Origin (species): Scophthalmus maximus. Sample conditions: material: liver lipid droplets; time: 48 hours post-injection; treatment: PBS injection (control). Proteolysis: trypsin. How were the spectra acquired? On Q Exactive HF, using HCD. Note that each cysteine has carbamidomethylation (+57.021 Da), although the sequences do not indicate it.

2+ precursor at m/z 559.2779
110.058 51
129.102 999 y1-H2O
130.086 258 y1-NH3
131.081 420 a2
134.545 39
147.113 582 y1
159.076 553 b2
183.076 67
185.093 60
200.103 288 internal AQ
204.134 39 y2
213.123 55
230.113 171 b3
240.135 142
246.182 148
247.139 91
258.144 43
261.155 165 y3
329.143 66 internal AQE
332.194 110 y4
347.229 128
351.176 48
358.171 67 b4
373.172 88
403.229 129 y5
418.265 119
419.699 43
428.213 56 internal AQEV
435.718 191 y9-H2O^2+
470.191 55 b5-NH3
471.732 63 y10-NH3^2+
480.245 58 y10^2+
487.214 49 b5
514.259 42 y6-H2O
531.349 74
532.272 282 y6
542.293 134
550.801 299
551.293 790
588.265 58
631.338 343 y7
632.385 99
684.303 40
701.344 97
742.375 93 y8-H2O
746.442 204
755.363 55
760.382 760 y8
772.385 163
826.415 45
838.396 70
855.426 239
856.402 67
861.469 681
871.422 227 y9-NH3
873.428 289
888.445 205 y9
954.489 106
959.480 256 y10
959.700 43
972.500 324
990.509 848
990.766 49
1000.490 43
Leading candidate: SAAQEVEAAGGK (very strong)
Precursor error: +0.1 ppm | Explained intensity: 52% | Bonds covered: 10 of 11 | Neutral mass: 1116.541 Da | Cleavage: one end was not made by the enzyme